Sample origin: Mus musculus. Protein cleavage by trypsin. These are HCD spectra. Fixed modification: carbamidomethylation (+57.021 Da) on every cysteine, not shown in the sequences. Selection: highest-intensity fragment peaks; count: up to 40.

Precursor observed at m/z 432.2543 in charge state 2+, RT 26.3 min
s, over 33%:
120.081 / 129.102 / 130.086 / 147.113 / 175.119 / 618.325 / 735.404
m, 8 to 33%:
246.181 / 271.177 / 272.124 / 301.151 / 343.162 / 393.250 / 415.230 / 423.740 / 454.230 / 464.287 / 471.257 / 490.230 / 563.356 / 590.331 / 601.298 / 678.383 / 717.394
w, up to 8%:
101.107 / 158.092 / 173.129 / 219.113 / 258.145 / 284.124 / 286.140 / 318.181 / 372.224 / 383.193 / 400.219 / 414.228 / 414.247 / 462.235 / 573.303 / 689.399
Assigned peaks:
- 147.113: y1 +K
- 246.181: y2 +V
- 393.250: y3 +F
- 464.287: y4 +A
- 563.356: y5 +V
- 678.383: y6 +D
- 735.404: y7 +G
- 301.151: b3 +KGD
- 400.219: b4 +V
- 471.257: b5 +A
- 618.325: b6 +F
- 717.394: b7 +V
- 129.102: y1-18
- 130.086: y1-17
- 284.124: b3-17
- 383.193: b4-17
- 454.230: b5-17
- 601.298: b6-17
- 101.107: a1
- 372.224: a4
- 590.331: a6
- 689.399: a7
- 423.740: p-17^2
- 219.113: internal-AF
- 272.124: internal-GDV
- 286.140: internal-DVA
- 318.181: internal-VAF
- 343.162: internal-GDVA
- 120.081: imm(F)
Call: KGDVAFVK (almost certain)
Molecular formula: C40H66N10O11
Calculated mass: 862.4913 Da
Error: +3.2 ppm
Bonds covered: 7 of 7